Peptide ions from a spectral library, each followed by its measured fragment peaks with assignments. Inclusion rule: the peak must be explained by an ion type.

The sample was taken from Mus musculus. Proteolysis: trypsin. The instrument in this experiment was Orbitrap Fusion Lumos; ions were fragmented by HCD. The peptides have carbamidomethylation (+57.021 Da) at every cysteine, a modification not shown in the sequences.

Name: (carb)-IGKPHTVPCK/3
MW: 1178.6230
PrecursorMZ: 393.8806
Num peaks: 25
129.102 999 a1
130.087 75 y1-NH3
133.043 168 C(cam) immonium
147.113 101 y1
157.097 63 b1
186.124 182 a2
288.666 27 b5++
289.133 146 y2-H2O
307.143 136 y2
339.190 23 b6++
362.184 63 y6-H2O++
371.189 123 y6++
404.196 661 y3
410.710 264 y7-H2O++
419.716 502 y7++
435.234 77 int. PHTV
503.268 271 y4
512.274 373 y9++
559.294 26 b5-NH3
586.302 42 y5-H2O
604.313 179 y5
723.364 30 y6-H2O
741.371 93 y6
820.416 73 y7-H2O
838.425 245 y7
How sure: 85%

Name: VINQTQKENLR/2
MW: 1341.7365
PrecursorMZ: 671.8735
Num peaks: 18
175.120 198 y1
185.165 637 a2
213.161 331 b2
230.114 122 int. QT
243.110 154 int. NQ
402.246 177 y3
499.774 123 y8-H2O++
531.292 222 y4
556.793 146 y9-H2O++
557.290 326 y9-NH3++
565.799 999 y9++
622.345 258 y10++
659.387 204 y5
663.362 286 precursor-NH3++
787.442 461 y6
888.491 549 y7
1016.550 309 y8
1130.594 811 y9
How sure: 99%

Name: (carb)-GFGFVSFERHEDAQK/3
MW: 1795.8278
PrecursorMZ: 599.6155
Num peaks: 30
120.081 611 F immonium
129.102 74 y1-H2O
130.086 33 y1-NH3
147.113 87 y1
248.103 165 b2
258.144 41 y2-NH3
305.124 287 b3
346.208 166 y3
452.194 55 b4
461.237 40 y4
506.742 31 y8++
517.250 36 y13+++
517.586 43 y13+++ isotope
580.278 31 y9++
580.778 32 y9++ isotope
615.279 39 y10-NH3++
623.792 359 y10++
664.811 52 y11-NH3++
673.327 494 y11++
737.859 28 y12-H2O++
746.863 208 y12++
766.368 77 y13-H2O++
766.859 94 y13-NH3++
775.372 999 y13++
840.400 25 y14-NH3++
848.907 52 y14++
849.404 69 y14++ isotope
883.445 30 y7
1246.569 33 y10
1247.580 38 y10 isotope
How sure: 85%